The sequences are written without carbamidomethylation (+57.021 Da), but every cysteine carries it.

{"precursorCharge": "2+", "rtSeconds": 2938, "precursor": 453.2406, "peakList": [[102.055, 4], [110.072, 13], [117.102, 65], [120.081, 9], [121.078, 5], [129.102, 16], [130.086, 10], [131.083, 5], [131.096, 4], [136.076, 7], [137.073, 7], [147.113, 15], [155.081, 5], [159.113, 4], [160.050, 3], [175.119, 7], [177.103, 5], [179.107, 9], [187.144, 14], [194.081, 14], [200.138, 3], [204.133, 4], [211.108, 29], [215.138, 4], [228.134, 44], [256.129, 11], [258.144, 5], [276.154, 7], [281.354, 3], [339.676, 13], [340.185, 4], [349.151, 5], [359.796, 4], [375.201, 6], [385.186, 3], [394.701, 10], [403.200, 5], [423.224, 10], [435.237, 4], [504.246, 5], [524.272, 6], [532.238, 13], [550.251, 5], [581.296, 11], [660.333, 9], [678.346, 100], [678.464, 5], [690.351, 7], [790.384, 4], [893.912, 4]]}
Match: VQPGTFEK
Match probability: 99%
Modified residues: none | Chemical formula: C41H64N10O13 | Theoretical neutral mass: 904.4654 Da | Explained intensity: 59% | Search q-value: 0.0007 | Source protein: Rhodanese domain-containing protein (LOC112288082, A0A2K1JYR4) | Neutral mass: 904.467 Da
Peak identities:
678.35	y6
228.13	b2
211.11	b2-NH3
129.10	y1-H2O
147.11	y1
339.68	y6++
532.24	int(PGTFE)
256.13	int(PGT)
581.30	y5
423.22	y3
130.09	y1-NH3
394.70	y7-H2O++
120.08	F immonium
660.33	y6-H2O
276.15	y2
524.27	y4
155.08	int(PG)
403.20	int(PGTF)
258.14	y2-H2O
102.06	E immonium
200.14	a2

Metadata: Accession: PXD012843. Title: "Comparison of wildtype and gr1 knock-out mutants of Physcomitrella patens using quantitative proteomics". The specimen is from Physcomitrium patens. Recorded for this sample: material: protonema; treatment: high light; time: 1 h; mixed genotypes: wild type background (plastid roGFP2 sensor line) and gr1 knockout. Peptides were produced with trypsin as the protease. The fragmentation method was HCD, and the measurements were made on Q Exactive.